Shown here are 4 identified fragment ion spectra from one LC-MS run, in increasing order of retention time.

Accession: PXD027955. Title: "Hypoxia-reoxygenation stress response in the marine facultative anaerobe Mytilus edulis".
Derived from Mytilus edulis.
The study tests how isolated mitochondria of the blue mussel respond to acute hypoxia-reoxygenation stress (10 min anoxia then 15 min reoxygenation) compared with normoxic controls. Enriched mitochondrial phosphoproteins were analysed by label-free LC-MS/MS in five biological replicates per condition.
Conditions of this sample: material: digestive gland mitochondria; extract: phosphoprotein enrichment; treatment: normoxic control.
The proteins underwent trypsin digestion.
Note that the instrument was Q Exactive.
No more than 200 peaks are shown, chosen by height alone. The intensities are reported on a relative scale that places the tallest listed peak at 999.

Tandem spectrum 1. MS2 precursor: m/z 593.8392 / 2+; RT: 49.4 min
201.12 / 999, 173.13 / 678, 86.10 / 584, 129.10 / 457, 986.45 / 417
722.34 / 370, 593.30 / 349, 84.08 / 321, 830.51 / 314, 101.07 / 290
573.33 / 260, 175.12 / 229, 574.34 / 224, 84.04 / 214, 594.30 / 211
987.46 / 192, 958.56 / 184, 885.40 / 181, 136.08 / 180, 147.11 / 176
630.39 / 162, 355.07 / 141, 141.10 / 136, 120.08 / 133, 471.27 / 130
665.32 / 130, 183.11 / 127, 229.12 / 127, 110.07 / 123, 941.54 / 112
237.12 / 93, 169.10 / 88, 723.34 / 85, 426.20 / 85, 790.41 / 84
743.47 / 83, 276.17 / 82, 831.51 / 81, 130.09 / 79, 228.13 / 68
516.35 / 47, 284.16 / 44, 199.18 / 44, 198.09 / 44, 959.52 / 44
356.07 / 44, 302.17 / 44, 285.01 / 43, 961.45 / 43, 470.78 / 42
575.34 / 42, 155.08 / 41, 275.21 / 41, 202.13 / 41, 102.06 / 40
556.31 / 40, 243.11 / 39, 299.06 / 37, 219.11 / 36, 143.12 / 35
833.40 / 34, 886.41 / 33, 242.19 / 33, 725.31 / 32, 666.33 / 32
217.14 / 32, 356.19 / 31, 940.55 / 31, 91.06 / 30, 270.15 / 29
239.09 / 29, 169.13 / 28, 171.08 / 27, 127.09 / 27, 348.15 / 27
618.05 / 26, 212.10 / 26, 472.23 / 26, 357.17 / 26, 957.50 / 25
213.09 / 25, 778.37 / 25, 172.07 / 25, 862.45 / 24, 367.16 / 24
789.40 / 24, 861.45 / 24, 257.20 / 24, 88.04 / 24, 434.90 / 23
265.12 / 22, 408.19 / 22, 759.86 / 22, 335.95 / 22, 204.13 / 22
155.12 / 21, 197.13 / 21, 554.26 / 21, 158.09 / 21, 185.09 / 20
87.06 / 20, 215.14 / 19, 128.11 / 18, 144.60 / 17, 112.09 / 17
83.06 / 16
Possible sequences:
- DIQSINGALKK (good)
Protein match: 5MP1/2-like HEAT domain-containing protein (MEDL_25034, A0A8S3RS40)
Identified fragments: 201.12 is a2, 86.10 is Imm-L/I, 129.10 is y1-H2O, 84.08 is Imm-K-NH3, 830.51 is y8, 101.07 is Imm-Q, 84.04 is Imm-Q-NH3, 958.56 is y9, 147.11 is y1, 630.39 is y6, 471.27 is y9-NH3^2+, 229.12 is b2, 941.54 is y9-NH3, 426.20 is b4-H2O, 743.47 is y7, 831.51 is y8 isotope, 130.09 is y1-NH3, 516.35 is y5, 470.78 is y9-H2O^2+, 275.21 is y2, 202.13 is a2 isotope, 243.11 is internal NGA, 356.19 is internal INGA, 940.55 is y9-H2O, 357.17 is b3, 257.20 is y2-H2O, 88.04 is a1, 87.06 is Imm-N

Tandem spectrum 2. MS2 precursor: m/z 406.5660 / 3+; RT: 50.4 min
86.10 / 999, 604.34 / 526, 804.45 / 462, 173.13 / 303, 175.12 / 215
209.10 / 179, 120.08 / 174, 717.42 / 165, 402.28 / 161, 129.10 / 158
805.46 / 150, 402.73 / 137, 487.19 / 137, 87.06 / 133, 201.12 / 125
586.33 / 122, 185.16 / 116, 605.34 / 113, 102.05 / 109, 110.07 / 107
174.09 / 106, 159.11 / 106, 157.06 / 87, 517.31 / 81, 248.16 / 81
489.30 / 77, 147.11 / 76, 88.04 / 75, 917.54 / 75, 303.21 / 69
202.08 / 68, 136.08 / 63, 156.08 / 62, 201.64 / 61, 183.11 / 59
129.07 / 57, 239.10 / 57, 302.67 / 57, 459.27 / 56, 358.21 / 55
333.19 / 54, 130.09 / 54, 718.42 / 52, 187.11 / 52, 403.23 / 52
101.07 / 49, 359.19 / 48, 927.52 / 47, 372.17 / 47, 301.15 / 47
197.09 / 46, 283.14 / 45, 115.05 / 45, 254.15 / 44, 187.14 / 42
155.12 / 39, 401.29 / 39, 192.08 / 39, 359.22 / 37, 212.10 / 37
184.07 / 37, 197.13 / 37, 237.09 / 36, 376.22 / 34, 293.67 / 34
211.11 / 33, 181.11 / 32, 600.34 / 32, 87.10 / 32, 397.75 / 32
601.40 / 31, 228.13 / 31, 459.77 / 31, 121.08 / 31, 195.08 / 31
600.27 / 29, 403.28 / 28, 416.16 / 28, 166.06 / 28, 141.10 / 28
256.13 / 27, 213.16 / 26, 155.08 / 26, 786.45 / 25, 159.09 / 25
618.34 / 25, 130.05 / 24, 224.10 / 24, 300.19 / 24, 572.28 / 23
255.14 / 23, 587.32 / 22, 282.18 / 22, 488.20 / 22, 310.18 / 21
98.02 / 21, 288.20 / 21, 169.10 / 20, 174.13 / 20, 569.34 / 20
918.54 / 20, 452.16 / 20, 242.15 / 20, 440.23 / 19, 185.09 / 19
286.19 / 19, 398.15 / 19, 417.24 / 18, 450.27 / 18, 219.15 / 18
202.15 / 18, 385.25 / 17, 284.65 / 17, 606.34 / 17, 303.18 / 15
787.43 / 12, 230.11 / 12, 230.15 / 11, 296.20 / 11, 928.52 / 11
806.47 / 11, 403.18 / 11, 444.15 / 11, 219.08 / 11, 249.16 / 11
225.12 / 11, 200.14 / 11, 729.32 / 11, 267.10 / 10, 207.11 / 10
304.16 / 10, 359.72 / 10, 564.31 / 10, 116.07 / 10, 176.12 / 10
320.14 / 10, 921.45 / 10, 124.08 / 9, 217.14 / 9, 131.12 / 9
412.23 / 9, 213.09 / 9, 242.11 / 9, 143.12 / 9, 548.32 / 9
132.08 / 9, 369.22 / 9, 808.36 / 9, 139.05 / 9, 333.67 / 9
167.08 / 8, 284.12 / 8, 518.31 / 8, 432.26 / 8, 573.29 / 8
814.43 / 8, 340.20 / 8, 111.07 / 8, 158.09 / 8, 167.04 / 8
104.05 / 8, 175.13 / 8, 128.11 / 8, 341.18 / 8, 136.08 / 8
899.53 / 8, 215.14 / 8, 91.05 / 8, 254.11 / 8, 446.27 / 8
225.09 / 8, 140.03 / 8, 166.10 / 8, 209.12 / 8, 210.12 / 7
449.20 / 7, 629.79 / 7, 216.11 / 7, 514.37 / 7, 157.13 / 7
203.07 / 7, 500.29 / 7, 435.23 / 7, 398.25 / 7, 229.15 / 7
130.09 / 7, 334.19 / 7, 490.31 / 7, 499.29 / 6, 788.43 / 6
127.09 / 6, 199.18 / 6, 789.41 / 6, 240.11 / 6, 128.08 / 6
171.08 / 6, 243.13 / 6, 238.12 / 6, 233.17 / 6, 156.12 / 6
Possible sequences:
- NSVISISDVKR (firm)
Protein match: Neuferricin,Neuferricin homolog (MEDL_1894, A0A8S3PXI8)
Identified fragments: 86.10 is Imm-L/I, 604.34 is y5, 804.45 is y7, 173.13 is internal IS-CO, 175.12 is y1, 717.42 is y6, 402.28 is y3, 805.46 is y7 isotope, 402.73 is y7^2+, 87.06 is a1, 201.12 is internal IS, 586.33 is y5-H2O, 185.16 is internal VI-CO, 605.34 is y5 isotope, 174.09 is a2, 159.11 is internal SV-CO, 517.31 is y4, 88.04 is Imm-D, 917.54 is y8, 303.21 is y2, 202.08 is b2, 201.64 is y3^2+, 183.11 is internal IS-H2O, 302.67 is y5^2+, 459.27 is y8^2+, 718.42 is y6 isotope, 187.11 is internal SV, 403.23 is y7^2+ isotope, 301.15 is b3, 283.14 is b3-H2O, 359.22 is y6^2+, 184.07 is b2-H2O, 293.67 is y5-H2O^2+, 87.10 is Imm-L/I isotope, 459.77 is y8^2+ isotope, 213.16 is internal VI, 786.45 is y7-H2O, 300.19 is internal SVI, 587.32 is y5-NH3, 282.18 is internal SVI-H2O, 169.10 is internal SV-H2O, 174.13 is internal IS-CO isotope, 918.54 is y8 isotope, 286.19 is y2-NH3, 450.27 is y8-H2O^2+, 202.15 is y3^2+ isotope, 385.25 is y3-NH3, 606.34 is y5 2nd isotope, 303.18 is y5^2+ isotope, 787.43 is y7-NH3, 403.18 is internal SISD, 359.72 is y6^2+ isotope, 176.12 is y1 isotope, 284.12 is b3-NH3, 518.31 is y4 isotope, 158.09 is y1-NH3, 899.53 is y8-H2O, 203.07 is internal SD, 499.29 is y4-H2O, 788.43 is y7-NH3 isotope

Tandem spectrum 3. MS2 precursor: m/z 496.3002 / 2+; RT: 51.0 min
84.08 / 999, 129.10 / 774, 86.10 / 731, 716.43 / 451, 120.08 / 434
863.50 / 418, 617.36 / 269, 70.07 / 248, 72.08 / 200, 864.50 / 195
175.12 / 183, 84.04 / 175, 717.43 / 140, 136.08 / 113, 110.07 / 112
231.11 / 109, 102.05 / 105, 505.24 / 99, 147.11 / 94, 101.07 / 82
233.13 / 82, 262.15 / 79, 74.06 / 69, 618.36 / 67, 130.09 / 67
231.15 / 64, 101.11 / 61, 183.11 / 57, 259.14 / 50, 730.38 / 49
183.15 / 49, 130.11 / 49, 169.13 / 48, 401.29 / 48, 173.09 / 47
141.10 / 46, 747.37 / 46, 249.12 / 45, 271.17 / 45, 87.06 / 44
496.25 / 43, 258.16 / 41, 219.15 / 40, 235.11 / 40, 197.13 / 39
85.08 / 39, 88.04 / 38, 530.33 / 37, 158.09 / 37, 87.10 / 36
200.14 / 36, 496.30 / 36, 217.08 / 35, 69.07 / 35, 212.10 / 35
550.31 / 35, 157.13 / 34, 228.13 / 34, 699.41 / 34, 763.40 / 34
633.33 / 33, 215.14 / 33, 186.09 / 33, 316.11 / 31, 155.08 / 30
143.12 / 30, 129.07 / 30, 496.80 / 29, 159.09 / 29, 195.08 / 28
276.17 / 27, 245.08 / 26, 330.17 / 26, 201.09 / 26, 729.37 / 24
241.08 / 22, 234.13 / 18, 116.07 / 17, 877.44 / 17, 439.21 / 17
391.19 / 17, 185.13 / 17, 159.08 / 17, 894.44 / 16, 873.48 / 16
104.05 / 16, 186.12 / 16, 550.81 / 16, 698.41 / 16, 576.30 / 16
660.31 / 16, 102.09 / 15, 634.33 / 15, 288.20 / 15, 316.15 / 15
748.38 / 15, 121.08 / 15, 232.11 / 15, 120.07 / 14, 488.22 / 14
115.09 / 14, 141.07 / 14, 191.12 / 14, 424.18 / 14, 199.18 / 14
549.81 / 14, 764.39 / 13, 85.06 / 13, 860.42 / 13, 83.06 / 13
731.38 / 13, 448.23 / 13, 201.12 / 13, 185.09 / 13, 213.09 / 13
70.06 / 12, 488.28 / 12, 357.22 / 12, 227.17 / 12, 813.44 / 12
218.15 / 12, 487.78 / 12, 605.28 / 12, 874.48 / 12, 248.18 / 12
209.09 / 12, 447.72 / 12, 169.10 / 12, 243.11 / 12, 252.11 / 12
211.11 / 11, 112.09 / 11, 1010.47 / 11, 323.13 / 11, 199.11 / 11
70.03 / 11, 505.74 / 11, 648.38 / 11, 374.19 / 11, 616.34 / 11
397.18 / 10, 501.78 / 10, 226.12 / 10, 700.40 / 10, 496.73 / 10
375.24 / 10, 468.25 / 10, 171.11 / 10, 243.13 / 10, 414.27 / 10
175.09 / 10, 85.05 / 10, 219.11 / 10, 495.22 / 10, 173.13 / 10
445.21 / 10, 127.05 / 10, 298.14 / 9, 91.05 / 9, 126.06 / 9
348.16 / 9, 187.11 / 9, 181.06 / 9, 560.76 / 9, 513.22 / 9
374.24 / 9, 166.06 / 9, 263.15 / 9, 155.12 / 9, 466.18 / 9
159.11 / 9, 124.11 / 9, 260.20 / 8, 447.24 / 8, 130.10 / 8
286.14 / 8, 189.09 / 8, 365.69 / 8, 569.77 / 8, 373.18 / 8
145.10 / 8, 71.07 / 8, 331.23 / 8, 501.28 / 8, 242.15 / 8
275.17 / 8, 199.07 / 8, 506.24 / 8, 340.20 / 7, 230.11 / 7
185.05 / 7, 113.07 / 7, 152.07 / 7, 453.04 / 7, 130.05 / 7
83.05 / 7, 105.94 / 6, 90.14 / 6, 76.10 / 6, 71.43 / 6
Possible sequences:
- KFVSEILR (firm)
Protein match: V-type proton ATPase subunit a (MEDL_43983, A0A8S3TBN6)
Identified fragments: 84.08 is Imm-K-NH3, 86.10 is Imm-L/I, 716.43 is y6, 120.08 is Imm-F, 863.50 is y7, 617.36 is y5, 72.08 is Imm-V, 864.50 is y7 isotope, 175.12 is y1, 84.04 is Imm-E-H2O, 717.43 is y6 isotope, 102.05 is Imm-E, 618.36 is y5 isotope, 101.11 is a1, 259.14 is b2-NH3, 401.29 is y3, 271.17 is y2-NH3, 258.16 is b2-H2O, 85.08 is Imm-K-NH3 isotope, 530.33 is y4, 158.09 is y1-NH3, 87.10 is Imm-L/I isotope, 496.30 is precursor^2+, 699.41 is y6-NH3, 496.80 is precursor^2+ isotope, 276.17 is b2, 330.17 is internal SEI, 288.20 is y2, 316.15 is internal VSE, 121.08 is Imm-F isotope, 488.28 is precursor-NH3^2+ isotope, 357.22 is b3-H2O, 487.78 is precursor-NH3^2+, 248.18 is a2, 112.09 is Imm-R-NH3, 375.24 is b3, 85.05 is Imm-E-H2O isotope, 298.14 is internal VSE-H2O

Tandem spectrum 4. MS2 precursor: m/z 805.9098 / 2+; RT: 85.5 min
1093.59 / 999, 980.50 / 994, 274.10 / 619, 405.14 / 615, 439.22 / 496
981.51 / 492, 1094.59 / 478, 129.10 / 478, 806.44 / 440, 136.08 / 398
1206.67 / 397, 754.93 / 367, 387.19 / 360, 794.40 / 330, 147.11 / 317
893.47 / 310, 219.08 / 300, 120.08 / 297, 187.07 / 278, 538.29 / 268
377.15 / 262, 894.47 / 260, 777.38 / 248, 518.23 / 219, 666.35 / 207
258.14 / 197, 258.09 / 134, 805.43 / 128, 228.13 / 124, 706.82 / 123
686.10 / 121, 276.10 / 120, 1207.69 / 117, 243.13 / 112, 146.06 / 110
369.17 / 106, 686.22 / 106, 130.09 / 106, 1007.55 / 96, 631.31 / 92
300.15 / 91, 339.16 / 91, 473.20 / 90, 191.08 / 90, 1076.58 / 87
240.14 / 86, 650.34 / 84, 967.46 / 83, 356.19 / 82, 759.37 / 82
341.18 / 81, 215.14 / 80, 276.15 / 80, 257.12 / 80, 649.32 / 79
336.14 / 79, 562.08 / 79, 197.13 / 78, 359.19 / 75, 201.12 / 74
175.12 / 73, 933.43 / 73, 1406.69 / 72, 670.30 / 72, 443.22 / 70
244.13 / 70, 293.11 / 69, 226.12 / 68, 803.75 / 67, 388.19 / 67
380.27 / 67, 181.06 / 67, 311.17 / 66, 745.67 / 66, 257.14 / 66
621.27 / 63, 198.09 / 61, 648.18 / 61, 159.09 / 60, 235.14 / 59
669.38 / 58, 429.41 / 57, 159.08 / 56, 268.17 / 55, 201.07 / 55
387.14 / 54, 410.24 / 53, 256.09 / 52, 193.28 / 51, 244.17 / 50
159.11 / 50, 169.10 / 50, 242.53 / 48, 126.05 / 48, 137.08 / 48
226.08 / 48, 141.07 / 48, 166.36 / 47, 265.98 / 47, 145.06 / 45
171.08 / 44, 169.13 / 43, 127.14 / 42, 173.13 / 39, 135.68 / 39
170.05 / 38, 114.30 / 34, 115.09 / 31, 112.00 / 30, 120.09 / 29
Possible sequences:
- MSGEILSVQQVYEK (firm)
Protein match: 60S ribosomal protein L18a (MEDL_65605, A0A8S3V934)
Identified fragments: 1093.59 is y9, 980.50 is y8, 274.10 is internal SGE, 405.14 is b4, 439.22 is y3, 981.51 is y8 isotope, 1094.59 is y9 isotope, 129.10 is y1-H2O, 136.08 is Imm-Y, 1206.67 is y10, 387.19 is internal SGEI, 794.40 is y6, 147.11 is y1, 893.47 is y7, 219.08 is b2, 187.07 is internal GE, 538.29 is y4, 377.15 is a4, 894.47 is y7 isotope, 777.38 is y6-NH3, 518.23 is b5, 666.35 is y5, 258.14 is y2-H2O, 258.09 is b3-H2O, 228.13 is internal VQ, 276.10 is b3, 243.13 is internal EI, 130.09 is y1-NH3, 631.31 is b6, 300.15 is internal GEI, 191.08 is a2, 356.19 is internal VQQ, 215.14 is internal EI-CO, 276.15 is y2, 257.12 is internal QQ, 649.32 is y5-NH3, 201.12 is internal LS, 443.22 is internal SVQQ, 293.11 is internal YE, 388.19 is internal SGEI isotope, 159.08 is internal GE-CO, 201.07 is b2-H2O, 387.14 is b4-H2O, 256.09 is internal SGE-H2O, 137.08 is Imm-Y isotope, 145.06 is internal SG, 173.13 is internal LS-CO